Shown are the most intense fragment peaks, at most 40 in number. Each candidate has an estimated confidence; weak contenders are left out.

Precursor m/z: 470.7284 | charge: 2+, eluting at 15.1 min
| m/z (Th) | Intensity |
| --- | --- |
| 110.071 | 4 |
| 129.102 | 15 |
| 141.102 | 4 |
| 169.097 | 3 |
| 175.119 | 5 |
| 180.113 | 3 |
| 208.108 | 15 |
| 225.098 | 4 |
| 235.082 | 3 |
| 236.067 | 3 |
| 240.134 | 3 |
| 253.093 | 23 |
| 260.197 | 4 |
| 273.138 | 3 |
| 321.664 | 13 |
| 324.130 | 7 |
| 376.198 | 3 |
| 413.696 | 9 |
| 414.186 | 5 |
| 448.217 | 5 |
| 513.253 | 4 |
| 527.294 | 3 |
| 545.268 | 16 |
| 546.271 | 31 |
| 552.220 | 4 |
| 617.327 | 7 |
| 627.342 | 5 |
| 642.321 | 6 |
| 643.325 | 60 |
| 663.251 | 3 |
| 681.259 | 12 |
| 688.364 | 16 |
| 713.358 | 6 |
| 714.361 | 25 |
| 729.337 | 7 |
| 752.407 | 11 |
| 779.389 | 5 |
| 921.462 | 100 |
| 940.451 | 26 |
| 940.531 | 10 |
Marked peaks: 260.197 y2 +KL, 617.327 y6, 688.364 y7 +A, 253.093 b2 +DH, 324.130 b3 +A, 552.220 b6 +GGN, 681.259 b7 +E, 235.082 b2-18, 663.251 b7-18, 225.098 a2, 940.451 precursor, 110.071 Imm-H
Best candidate: DHAGGNEKL
Est. probability: 99%
Modifications: none | Monoisotopic mass: 939.4410 Da | Precursor mass error: +1.3 ppm | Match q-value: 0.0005 | Organism: Homo sapiens | Measured neutral mass: 939.442 Da | Residues whose order the peaks leave open: D1-H2, G4-N6, K8-L9

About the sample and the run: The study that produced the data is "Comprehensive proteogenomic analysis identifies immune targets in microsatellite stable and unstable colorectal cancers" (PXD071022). The sample originates from Homo sapiens. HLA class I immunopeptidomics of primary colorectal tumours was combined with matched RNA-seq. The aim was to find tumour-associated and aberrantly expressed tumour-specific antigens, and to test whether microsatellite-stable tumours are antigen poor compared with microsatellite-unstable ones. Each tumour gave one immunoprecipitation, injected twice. The sample: material: primary tumor tissue (colon); clinical group: colorectal adenocarcinoma; extract: HLA class I peptides (W6/32 immunoprecipitation). Measurement was carried out with no protease digestion. Recorded on Orbitrap Ascend.